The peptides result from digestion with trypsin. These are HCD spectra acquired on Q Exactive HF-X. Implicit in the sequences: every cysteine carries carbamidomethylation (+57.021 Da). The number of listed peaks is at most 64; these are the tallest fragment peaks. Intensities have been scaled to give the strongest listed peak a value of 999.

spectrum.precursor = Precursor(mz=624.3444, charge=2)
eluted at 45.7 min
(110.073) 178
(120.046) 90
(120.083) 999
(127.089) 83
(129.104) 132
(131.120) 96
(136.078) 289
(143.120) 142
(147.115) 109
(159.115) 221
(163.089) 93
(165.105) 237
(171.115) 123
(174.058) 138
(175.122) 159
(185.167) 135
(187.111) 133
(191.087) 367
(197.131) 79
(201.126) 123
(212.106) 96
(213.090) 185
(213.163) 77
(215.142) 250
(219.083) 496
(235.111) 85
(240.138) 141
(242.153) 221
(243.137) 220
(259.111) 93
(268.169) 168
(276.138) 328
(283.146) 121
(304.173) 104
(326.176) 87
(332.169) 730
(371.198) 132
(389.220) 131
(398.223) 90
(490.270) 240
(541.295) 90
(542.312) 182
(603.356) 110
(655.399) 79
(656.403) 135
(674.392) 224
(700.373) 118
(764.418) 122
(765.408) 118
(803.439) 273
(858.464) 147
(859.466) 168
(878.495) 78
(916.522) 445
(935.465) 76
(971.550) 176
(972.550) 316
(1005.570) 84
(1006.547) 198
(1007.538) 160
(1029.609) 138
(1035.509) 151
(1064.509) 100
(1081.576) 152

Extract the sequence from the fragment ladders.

For precursor m/z 624.3444 and charge 2+: neutral mass 1246.674 Da.

Reading from the C-terminal end, the y series starts at water plus a proton (19.018):
y1 147.115: +128.097 = K
y3 389.220: +242.105 = a gap that fits N + Q (order open)
y4 490.270: +101.050 = T
y5 603.356: +113.086 = L/I
y6 674.392: +71.036 = A
y7 803.439: +129.047 = E
y8 916.522: +113.083 = L/I
y9 1029.609: +113.087 = L/I
From the end of the y ladder to the whole peptide (MH+): 218.07 = a gap that fits A + M(+15.99), or M + S (order open)

Series: b; read from: N-terminus; start: a proton (1.007):
b2 219.083: +218.076 = a gap that fits A + M(+15.99), or M + S (order open)
b3 332.169: +113.086 = L/I
b 859.466: +527.297 = residues not identified by this step
What is left from the last b ion to MH+ less water: 370.20 = residues not identified by this step

Combined: [218.076 Da]LLEALT[242.105 Da]K. These steps give only the mass of each gap. Mass does not tell L from I, so L stands for either.

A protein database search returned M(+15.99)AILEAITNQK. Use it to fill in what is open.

218.076 Da is M(+15.99)A, whose residues add up to 218.073.
242.105 Da is NQ, whose residues add up to 242.102.
Whole peptide: calculated 1246.659 Da, measured 1246.674.

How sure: 99%
Peak identities: 147.115 [y1 +K], 389.220 [y3 +NQ], 490.270 [y4 +T], 603.356 [y5 +I], 674.392 [y6 +A], 803.439 [y7 +E], 916.522 [y8 +L], 1029.609 [y9 +I], 219.083 [b2 +M(+15.99)A], 332.169 [b3 +I], 859.466 [b8], 129.104 [y1-H2O], 542.312 [y10-NH3++], 268.169 [b3-CH4SO], 191.087 [a2], 304.173 [a3]